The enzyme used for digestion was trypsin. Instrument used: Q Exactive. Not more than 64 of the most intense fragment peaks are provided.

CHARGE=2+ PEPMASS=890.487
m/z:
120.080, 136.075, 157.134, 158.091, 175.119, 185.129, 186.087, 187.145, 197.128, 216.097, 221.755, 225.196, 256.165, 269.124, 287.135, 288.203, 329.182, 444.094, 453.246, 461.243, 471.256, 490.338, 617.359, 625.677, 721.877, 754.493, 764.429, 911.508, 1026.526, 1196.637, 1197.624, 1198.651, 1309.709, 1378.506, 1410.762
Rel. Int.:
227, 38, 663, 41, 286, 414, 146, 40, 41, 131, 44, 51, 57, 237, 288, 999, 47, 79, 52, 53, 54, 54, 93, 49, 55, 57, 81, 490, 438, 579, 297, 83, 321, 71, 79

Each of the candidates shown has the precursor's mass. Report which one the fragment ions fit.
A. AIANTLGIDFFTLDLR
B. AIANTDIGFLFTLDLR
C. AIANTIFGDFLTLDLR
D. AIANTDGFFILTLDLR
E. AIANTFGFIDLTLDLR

A (AIANTLGIDFFTLDLR).

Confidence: 99%
Labelled peaks:
imm(F): 120.080
a2: 157.134
y1-NH3: 158.091
y1: 175.119
b2: 185.129
int(AN): 186.087
int(NT): 216.097
b3: 256.165
int(ANT-H2O): 269.124
int(ANT): 287.135
y2: 288.203
int(NTL): 329.182
b5-H2O: 453.246
b5: 471.256
y5: 617.359
y6: 764.429
y7: 911.508
y8: 1026.526
y10: 1196.637
y11: 1309.709
y12: 1410.762